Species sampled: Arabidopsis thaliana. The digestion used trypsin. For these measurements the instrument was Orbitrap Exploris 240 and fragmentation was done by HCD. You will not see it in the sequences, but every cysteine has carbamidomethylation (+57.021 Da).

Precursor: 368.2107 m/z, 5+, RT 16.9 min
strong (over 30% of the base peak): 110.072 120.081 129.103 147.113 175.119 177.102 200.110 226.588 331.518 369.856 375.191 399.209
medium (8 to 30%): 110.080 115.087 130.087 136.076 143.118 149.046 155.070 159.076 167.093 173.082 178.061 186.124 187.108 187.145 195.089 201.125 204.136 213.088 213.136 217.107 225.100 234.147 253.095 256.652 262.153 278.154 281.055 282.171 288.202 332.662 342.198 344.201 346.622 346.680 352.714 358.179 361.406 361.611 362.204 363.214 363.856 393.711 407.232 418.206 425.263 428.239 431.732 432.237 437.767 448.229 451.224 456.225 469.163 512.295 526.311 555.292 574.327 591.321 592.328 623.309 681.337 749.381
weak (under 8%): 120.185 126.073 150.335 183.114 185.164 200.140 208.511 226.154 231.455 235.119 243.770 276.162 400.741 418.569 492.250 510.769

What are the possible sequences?
KKPHVNIGTIGHVDHGK
P(correct): 0.99

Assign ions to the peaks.
m/z 110.072: immonium H
m/z 129.103: b2++
m/z 130.087: y1-NH3
m/z 147.113: y1
m/z 186.124: y2-H2O
m/z 187.108: y2-NH3
m/z 204.136: y2
m/z 231.455: y6+++
m/z 278.154: y5++
m/z 344.201: b6-NH3++
m/z 346.680: y6++
m/z 352.714: b6++
m/z 363.214: internal KPH
m/z 375.191: y7++
m/z 400.741: b7-NH3++
m/z 431.732: y8++
m/z 437.767: b8++
m/z 456.225: y4
m/z 510.769: y10++
m/z 555.292: y5
m/z 749.381: y7

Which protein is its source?
Elongation factor Tu, chloroplastic (TUFA, P17745), residues 76 to 92 (not unique: other genes encoding it, 1).